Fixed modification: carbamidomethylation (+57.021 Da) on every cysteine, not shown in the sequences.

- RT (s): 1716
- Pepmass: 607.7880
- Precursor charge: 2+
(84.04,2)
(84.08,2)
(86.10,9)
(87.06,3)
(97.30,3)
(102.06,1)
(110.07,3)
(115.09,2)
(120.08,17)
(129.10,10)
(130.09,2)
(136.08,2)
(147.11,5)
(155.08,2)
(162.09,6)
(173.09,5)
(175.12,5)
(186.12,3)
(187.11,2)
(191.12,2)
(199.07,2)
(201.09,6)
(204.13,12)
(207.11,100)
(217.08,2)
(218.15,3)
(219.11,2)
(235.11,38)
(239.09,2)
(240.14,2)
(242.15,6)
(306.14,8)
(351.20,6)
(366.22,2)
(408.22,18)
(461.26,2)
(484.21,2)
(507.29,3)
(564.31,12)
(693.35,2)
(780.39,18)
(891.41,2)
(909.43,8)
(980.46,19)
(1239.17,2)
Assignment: SFAESEGVGFGK
Confidence: confident
Elemental formula: C54H79N13O19
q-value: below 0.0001
Protein match: Glutamate--tRNA ligase (gltX, Q9A721)
Taxon: Caulobacter vibrioides
Annotation:
  84.04 Imm-E-H2O
  84.08 Imm-K-NH3
  102.06 Imm-E
  120.08 Imm-F
  129.10 y1-H2O
  130.09 y1-NH3
  147.11 y1
  173.09 int AE-CO
  186.12 y2-H2O
  187.11 y2-NH3
  191.12 int FA-CO
  199.07 int ES-H2O
  201.09 int AE
  204.13 y2
  207.11 a2
  217.08 int ES
  219.11 int FA
  235.11 b2
  306.14 b3
  351.20 y3
  408.22 y4
  507.29 y5
  564.31 y6
  693.35 y7
  780.39 y8
  909.43 y9
  980.46 y10

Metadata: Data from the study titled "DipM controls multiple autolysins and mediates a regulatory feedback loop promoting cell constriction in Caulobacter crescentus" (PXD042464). Species: Caulobacter vibrioides. Protease for the digest: trypsin. MS instrument: Q Exactive Plus | fragmentation: HCD.